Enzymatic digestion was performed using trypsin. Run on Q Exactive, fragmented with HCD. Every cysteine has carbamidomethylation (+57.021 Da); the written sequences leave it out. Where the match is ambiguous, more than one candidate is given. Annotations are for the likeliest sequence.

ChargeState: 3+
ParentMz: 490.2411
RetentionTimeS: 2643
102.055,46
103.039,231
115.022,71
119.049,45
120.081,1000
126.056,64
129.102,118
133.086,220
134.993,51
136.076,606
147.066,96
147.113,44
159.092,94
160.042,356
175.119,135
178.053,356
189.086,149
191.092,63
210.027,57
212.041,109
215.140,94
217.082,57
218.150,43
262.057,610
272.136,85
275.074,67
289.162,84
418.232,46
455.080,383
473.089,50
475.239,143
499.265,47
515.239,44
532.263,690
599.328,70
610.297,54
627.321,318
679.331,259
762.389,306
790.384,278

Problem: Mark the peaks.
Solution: y1 175.119; y2 289.162; y3 475.239; y4 532.263; y5 679.331; b4 499.265; b6 627.321; b7 790.384; y2-NH3 272.136; y4-NH3 515.239; b6-NH3 610.297; a6 599.328; a7 762.389; immonium F 120.081; immonium Y 136.076; immonium W 159.092

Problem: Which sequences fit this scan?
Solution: NLRDAGYFGWNR - firm, 99%